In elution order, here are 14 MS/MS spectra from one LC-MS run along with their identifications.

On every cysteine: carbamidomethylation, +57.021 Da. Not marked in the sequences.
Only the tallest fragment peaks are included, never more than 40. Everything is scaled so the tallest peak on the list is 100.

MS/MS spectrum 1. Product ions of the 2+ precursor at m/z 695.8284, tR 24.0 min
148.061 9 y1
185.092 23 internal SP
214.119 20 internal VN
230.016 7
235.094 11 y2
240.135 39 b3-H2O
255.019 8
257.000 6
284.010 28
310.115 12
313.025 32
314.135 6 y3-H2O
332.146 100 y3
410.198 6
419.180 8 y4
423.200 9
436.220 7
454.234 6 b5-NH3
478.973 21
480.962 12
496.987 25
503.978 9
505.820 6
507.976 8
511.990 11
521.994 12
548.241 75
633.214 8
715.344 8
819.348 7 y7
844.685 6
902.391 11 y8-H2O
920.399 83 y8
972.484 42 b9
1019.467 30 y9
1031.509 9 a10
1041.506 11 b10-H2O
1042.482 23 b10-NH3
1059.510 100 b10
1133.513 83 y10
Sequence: GTVNVTREDSPSE
Estimated confidence: 99%
Modifications: none
Order not shown by the fragments: G1-V3, R7-D9

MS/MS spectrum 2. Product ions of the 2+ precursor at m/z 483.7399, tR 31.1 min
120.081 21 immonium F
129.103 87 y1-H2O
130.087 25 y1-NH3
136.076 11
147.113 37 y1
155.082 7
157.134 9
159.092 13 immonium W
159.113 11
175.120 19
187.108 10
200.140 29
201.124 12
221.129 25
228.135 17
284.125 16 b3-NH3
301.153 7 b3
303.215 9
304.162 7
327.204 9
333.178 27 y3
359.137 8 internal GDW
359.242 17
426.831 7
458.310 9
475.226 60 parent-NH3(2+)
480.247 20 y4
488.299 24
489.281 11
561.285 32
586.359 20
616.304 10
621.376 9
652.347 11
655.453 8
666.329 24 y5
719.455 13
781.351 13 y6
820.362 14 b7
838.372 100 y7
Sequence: KGDWFGEK
Estimated confidence: 99%
Modifications: none
Order not shown by the fragments: G6-E7

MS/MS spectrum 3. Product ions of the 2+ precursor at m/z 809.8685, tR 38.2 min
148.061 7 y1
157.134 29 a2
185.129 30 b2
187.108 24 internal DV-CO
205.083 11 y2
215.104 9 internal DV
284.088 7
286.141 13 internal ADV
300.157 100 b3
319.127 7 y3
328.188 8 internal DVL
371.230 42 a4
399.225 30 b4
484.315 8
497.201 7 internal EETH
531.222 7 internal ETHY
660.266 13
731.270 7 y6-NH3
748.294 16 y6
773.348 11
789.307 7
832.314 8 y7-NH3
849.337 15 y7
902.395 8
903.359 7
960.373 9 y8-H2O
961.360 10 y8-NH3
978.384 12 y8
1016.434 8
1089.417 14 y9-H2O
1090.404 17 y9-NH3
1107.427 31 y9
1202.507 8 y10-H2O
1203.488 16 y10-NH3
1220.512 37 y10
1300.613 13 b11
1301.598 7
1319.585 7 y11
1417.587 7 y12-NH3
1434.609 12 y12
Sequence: LADVLEETHYENGE
Estimated confidence: 99%
Modifications: none
Order not shown by the fragments: L1-A2, H9-E11

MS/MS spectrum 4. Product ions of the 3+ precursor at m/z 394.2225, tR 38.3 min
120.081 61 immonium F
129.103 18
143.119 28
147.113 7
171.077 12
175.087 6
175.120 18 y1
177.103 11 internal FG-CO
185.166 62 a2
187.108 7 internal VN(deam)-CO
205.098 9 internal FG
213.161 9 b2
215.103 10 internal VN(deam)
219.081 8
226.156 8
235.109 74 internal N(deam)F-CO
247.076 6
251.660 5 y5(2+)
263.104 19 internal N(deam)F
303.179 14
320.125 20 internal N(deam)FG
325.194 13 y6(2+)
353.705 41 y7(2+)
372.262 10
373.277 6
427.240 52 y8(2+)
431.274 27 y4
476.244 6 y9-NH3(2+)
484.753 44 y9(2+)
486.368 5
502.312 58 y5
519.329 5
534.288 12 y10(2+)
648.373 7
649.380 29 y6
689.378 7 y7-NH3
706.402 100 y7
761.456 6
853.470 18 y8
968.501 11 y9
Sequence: IVN(deam)FGFAAGKR
Estimated confidence: 99%
Modifications: deamidation on N3
Order not shown by the fragments: A8-K10

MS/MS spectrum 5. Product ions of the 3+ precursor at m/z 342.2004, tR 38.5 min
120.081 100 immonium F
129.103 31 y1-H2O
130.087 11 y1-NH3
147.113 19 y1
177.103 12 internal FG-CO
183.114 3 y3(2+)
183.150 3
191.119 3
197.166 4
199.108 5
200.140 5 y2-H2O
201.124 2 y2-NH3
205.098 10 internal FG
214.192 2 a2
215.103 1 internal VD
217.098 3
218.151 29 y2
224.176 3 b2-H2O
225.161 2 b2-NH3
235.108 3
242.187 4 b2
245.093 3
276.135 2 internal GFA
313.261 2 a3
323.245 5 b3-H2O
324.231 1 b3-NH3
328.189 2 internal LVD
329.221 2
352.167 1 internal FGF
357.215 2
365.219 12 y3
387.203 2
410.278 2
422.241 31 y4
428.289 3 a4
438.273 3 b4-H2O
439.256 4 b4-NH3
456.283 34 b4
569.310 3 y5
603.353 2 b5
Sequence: KLVDFGFAK
Estimated confidence: 99%
Modifications: none
Order not shown by the fragments: K1-L2, V3-D4

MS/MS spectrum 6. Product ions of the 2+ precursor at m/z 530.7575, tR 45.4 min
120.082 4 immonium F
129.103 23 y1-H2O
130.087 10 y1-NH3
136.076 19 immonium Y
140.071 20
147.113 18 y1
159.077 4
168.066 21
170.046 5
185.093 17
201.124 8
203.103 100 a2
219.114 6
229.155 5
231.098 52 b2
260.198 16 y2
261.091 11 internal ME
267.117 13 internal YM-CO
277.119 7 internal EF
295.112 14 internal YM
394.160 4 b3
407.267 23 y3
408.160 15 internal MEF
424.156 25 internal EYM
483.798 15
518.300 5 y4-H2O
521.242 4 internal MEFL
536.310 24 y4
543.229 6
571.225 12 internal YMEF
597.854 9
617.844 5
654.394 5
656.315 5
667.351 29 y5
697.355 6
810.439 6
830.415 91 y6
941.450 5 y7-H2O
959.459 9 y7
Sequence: TEYMEFLK
Estimated confidence: 99%
Modifications: none
Order not shown by the fragments: none

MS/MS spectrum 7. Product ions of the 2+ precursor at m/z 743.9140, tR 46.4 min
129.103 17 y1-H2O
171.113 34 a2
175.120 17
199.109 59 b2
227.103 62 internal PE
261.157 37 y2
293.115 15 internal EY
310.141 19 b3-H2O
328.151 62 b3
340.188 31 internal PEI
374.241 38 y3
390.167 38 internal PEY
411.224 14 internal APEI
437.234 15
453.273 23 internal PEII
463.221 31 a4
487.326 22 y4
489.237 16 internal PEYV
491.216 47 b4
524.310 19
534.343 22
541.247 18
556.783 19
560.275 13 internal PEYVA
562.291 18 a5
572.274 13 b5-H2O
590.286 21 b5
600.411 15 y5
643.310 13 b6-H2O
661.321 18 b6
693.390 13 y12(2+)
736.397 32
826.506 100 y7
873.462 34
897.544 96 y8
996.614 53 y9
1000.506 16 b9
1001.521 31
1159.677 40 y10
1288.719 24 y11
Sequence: TPEYVAPEIILNK
Estimated confidence: 99%
Modifications: none
Order not shown by the fragments: P7-E8, N12-K13

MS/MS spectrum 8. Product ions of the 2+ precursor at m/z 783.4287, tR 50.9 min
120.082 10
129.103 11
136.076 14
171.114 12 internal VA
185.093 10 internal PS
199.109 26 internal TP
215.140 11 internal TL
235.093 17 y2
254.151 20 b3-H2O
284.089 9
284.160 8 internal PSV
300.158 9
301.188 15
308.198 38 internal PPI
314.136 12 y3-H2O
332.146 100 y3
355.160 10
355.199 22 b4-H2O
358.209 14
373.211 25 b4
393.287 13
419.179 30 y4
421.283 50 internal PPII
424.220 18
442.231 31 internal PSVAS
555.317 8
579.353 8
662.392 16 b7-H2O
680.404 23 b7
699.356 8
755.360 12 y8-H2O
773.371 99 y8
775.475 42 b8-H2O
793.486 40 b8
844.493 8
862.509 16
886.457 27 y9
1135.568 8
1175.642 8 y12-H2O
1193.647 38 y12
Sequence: GTLTPPIIPSVASPTD
Estimated confidence: 90%
Modifications: none
Order not shown by the fragments: G1-T4, P5-I7, P9-A12, T15-D16

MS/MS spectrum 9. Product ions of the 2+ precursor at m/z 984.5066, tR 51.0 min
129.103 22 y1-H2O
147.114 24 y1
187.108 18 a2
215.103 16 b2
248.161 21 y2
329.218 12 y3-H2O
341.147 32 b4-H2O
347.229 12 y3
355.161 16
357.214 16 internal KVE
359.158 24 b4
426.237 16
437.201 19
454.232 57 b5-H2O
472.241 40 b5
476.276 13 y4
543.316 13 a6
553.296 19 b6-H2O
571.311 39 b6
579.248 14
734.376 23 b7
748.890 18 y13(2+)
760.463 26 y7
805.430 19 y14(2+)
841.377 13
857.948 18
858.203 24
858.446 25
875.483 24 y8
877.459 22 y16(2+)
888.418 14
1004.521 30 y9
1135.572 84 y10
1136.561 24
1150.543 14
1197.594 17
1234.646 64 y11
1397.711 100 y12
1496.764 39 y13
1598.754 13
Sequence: DVGSLVYVMEDGKVEVTK
Estimated confidence: 99%
Modifications: none
Order not shown by the fragments: D1-V2, G3-S4, G12-V14

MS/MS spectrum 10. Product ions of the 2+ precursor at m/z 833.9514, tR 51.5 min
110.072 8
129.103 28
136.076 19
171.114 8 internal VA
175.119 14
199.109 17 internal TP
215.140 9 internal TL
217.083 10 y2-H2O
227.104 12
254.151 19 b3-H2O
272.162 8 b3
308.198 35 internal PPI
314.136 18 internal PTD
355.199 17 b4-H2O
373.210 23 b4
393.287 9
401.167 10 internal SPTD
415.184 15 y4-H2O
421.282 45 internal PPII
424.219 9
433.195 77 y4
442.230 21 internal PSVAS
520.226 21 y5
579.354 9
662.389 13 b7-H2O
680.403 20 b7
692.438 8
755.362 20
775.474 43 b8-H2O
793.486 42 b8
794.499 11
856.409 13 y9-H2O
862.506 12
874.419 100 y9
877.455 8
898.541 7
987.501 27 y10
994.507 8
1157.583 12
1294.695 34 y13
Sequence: GTLTPPIIPSVASPTDT
Estimated confidence: 90%
Modifications: none
Order not shown by the fragments: G1-L3, P5-I7, P9-A12, P14-T17

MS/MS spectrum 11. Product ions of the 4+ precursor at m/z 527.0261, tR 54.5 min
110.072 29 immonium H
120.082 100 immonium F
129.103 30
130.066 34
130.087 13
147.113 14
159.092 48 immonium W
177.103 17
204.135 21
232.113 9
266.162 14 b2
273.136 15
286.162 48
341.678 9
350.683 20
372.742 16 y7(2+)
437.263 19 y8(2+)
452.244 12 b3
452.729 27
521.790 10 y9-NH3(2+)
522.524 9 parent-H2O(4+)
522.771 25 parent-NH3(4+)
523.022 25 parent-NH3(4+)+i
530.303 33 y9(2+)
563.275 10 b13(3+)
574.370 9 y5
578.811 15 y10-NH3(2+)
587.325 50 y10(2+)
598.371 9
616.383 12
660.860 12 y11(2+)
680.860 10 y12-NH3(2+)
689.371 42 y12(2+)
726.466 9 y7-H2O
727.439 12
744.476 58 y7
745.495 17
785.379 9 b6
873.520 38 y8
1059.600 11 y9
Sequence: HKWFEGFNWEGLRKGTL
Estimated confidence: 99%
Modifications: none
Order not shown by the fragments: H1-K2, F4-E5, G11-L12, K14-L17

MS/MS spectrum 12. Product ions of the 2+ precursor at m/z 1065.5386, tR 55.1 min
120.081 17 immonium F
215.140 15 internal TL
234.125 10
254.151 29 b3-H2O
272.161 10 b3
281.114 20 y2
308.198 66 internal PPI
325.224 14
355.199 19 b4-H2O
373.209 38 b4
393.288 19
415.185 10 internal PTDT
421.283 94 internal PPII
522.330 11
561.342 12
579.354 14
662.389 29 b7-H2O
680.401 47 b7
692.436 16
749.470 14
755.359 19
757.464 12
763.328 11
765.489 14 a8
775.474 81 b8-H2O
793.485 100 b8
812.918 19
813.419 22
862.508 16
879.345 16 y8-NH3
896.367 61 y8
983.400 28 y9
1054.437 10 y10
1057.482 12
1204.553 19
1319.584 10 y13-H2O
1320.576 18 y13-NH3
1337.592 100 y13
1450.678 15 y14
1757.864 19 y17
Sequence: GTLTPPIIPSVASPTDTSNFD
Estimated confidence: 90%
Modifications: none
Order not shown by the fragments: G1-L3, P5-I7, P9-V11, P14-N19, F20-D21

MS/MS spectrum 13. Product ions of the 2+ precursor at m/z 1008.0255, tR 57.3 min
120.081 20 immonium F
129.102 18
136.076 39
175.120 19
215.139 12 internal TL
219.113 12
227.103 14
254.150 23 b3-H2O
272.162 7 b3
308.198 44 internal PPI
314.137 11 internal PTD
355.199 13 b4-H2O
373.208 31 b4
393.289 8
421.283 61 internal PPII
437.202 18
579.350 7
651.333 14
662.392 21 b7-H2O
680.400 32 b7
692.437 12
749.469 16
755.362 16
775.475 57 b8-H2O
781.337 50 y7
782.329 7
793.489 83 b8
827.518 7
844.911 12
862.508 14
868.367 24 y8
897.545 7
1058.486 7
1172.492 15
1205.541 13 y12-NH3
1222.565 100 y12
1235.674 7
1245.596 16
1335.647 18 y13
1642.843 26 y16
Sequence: GTLTPPIIPSVASPTDTSNF
Estimated confidence: 90%
Modifications: none
Order not shown by the fragments: G1-L3, P5-I7, P9-A12, P14-F20

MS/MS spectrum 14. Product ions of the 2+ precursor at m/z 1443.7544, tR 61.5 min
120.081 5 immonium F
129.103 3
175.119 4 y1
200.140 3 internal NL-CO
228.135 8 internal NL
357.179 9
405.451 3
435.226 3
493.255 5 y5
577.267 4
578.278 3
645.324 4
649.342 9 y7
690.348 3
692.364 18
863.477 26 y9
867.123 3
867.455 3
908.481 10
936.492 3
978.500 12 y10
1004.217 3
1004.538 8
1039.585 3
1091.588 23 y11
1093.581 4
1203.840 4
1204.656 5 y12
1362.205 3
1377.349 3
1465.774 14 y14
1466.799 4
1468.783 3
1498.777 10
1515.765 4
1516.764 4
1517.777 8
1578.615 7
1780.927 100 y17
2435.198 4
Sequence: (carb)-AEAAFFANLKLSDFNIIDTLGVGGFGR
Estimated confidence: 90%
Modifications: carbamylation on the N-terminus
Order not shown by the fragments: A1-K10, L11-D13, F14-N15, T19-L20, G21-V22, G23-G26

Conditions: The sample originates from Homo sapiens. The fragments were produced by HCD.